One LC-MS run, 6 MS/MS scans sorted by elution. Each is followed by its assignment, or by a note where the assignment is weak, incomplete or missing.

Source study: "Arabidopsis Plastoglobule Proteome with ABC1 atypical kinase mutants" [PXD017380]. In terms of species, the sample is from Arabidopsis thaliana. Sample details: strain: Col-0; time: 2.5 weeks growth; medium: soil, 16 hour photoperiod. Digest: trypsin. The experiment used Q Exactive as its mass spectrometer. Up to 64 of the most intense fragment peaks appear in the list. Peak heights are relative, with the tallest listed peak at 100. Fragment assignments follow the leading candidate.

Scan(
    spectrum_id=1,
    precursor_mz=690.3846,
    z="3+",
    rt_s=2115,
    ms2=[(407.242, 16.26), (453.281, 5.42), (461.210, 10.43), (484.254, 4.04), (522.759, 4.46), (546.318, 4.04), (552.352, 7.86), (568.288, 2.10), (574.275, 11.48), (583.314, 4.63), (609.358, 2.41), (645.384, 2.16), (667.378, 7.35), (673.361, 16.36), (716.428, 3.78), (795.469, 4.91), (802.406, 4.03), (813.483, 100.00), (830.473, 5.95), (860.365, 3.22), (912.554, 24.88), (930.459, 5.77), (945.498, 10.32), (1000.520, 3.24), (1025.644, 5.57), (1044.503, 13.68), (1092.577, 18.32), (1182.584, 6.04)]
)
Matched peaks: 546.318 -> y4, 716.428 -> y6 +GI, 813.483 -> y7 +P, 407.242 -> y7++, 912.554 -> y8 +V, 1025.644 -> y9 +I, 461.210 -> b4, 673.361 -> b6 +LV, 802.406 -> b7 +E, 930.459 -> b8 +Q, 1044.503 -> b9 +N, 795.469 -> y7-H2O, 609.358 -> b6-CH4SO, 453.281 -> int. PGIK(+57.02), 552.352 -> int. PGIK(+57.02)V, 667.378 -> int. PGIK(+57.02)VD
Candidate: M(+15.99)VDVLVEQNIVPGIK(+57.02)VDK
Certainty: weak
Alternative assignments: M(+15.99)VDVLVEQNIVPGIKVD(+57.02)K (very weak); M(+15.99)VDVLVEQNIVPGIKVDK(+57.02) (very weak)
Observed mass: 2068.132 Da

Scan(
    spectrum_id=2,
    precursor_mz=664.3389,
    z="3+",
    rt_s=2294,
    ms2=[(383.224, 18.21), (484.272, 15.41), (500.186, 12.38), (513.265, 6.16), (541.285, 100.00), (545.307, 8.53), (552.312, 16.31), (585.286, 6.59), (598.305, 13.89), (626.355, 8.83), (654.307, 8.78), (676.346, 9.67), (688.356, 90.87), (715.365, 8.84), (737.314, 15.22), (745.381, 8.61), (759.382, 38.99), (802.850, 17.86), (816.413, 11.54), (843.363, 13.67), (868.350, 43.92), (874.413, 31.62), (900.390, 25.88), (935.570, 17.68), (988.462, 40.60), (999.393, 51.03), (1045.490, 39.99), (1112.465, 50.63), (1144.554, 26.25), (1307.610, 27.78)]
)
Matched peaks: 484.272 -> y4, 541.285 -> y5 +G, 688.356 -> y6 +F, 759.382 -> y7 +A, 1045.490 -> y9 +ND(+57.02), 1144.554 -> y10 +V, 1307.610 -> y11 +Y, 654.307 -> y11++
Candidate: LASLADLYVND(+57.02)AFGTAHR
Certainty: very weak
Alternative assignments: LASLADLYVNDAFGTAH(+57.02)R (very weak)
Observed mass: 1989.995 Da

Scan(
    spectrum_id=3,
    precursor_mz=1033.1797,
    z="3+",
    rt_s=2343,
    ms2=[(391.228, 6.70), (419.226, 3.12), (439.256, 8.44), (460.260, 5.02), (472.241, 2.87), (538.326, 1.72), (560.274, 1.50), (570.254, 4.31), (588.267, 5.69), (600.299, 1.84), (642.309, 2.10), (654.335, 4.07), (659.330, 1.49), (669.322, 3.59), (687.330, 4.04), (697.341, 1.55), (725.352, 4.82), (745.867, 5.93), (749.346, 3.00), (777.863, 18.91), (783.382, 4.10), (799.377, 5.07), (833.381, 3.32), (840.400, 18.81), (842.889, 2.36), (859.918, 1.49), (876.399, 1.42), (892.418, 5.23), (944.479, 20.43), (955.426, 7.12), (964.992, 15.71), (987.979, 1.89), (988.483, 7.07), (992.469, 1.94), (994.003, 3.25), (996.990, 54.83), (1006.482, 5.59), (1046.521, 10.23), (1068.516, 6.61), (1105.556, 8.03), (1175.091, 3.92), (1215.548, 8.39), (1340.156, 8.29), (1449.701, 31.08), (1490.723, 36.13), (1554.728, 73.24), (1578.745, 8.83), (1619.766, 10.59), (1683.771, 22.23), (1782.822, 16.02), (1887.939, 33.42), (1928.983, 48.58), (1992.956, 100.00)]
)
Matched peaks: 460.260 -> y4, 654.335 -> y5 +H(+57.02), 783.382 -> y6 +E, 840.400 -> y7 +G, 955.426 -> y8 +D, 1068.516 -> y9 +L, 1215.548 -> y10 +M(+15.99), 1554.728 -> y13 +PEI, 777.863 -> y13++, 1683.771 -> y14 +E, 1782.822 -> y15 +V, 1992.956 -> y17 +PI, 996.990 -> y17++, 1046.521 -> y18++ +V, 1175.091 -> y21++ +SGL, 1340.156 -> y24++ +SQD, 419.226 -> b4, 749.346 -> b7 +SQD, 1006.482 -> b10 +SGL, 1105.556 -> b11 +V, 1490.723 -> y13-CH4SO, 745.867 -> y13-CH4SO++, 1619.766 -> y14-CH4SO, 833.381 -> y14-H2O++, 1928.983 -> y17-CH4SO, 964.992 -> y17-CH4SO++, 987.979 -> y17-H2O++, 988.483 -> b10-H2O, 439.256 -> int. PIVE
Candidate: YAAISQDSGLVPIVEPEIM(+15.99)LDGEH(+57.02)GIDR
Certainty: moderate
Alternative assignments: n/a
Observed mass: 3096.517 Da

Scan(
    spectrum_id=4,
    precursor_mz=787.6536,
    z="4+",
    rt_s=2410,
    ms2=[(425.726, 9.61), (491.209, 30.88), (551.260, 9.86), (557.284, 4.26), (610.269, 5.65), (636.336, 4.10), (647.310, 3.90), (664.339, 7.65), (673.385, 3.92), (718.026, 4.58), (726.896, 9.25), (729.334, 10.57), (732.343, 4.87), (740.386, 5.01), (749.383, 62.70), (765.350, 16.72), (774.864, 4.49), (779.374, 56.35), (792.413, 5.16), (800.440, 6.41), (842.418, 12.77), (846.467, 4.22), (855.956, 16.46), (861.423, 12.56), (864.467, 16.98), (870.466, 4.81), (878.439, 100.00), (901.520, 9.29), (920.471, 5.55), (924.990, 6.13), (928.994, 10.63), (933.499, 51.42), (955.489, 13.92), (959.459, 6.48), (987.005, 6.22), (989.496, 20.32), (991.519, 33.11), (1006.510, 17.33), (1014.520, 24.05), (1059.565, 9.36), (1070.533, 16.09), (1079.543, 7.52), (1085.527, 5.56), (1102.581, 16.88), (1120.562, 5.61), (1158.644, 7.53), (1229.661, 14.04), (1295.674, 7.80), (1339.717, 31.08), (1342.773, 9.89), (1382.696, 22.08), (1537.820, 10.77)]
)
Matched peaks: 729.334 -> y6, 842.418 -> y7 +I, 955.489 -> y8 +I, 1339.717 -> y12, 726.896 -> y13++ +I, 800.440 -> y14++ +F, 864.467 -> y15++ +Q, 928.994 -> y16++ +E, 1014.520 -> y18++ +GN, 551.260 -> b5, 664.339 -> b6 +I, 779.374 -> b7 +D, 878.439 -> b8 +V, 991.519 -> b9 +L, 1120.562 -> b10 +E, 774.864 -> b14++, 855.956 -> y15-NH3++, 920.471 -> y16-NH3++, 1070.533 -> y19-NH3++, 647.310 -> b6-NH3, 861.423 -> b8-NH3
Candidate: LGEHNIDVLEGNEQFINAAKIITHPNFN
Certainty: very strong
Alternative assignments: n/a
Bond coverage: 14 of 27
Observed mass: 3146.585 Da

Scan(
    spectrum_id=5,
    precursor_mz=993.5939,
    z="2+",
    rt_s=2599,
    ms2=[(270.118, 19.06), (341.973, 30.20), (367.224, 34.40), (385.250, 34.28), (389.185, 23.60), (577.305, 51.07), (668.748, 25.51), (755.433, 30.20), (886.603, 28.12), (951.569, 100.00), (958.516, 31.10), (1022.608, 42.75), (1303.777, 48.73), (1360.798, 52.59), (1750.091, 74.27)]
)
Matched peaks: 755.433 -> y6, 951.569 -> y8 +PV, 1022.608 -> y9 +A, 1303.777 -> y12 +PLA, 1360.798 -> y13 +G, 385.250 -> b4
Candidate: SLLALQGPLAAPVLQH(+15.99)LTK
Certainty: very weak
Alternative assignments: SLLALQGPLAAP(+15.99)VLQHLTK (very weak)
Observed mass: 1985.173 Da

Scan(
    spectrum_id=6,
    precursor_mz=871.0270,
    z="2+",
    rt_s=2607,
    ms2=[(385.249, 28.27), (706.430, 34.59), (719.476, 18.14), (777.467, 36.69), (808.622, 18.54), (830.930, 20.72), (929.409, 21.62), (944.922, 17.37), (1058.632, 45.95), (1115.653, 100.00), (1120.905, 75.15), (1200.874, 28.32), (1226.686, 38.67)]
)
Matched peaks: 706.430 -> y6, 777.467 -> y7 +A, 1058.632 -> y10 +PLA, 1115.653 -> y11 +G, 385.249 -> b4, 1226.686 -> y12-NH3
Candidate: SLLALQGPLAAPVLQHL
Certainty: strong
Alternative assignments: n/a
Bond coverage: 5 of 16
Observed mass: 1740.039 Da